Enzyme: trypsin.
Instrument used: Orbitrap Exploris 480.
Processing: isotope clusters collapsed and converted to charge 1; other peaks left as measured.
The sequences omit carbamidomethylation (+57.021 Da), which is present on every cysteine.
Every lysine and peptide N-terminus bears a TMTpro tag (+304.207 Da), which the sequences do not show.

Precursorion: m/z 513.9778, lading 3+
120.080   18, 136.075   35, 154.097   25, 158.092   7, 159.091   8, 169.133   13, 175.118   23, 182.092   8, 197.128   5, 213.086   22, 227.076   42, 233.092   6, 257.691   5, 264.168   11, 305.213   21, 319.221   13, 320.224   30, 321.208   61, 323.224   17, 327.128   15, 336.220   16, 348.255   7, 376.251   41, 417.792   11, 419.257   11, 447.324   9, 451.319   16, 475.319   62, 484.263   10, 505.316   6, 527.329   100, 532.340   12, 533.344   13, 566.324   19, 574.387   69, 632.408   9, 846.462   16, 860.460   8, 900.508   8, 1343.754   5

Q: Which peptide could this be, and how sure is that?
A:
#1 AVVPDNIPVGVR (confidence 99%)

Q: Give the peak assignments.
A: 158.092: y(1)-NH3+ | 169.133: int VP-CO | 175.118: y(1)+ | 197.128: int VP | 213.086: int PD | 264.168: y(5)++ | 305.213: whole tag | 327.128: int PDN | 348.255: a(1)+ | 376.251: b(1)+ | 447.324: a(2)+ | 475.319: b(2)+ | 527.329: y(5)+ | 574.387: b(3)+ | 900.508: b(6)+

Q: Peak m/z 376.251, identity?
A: The annotation at m/z 376.251 is b(1)+, which stands for the first residue (A), charge 1+.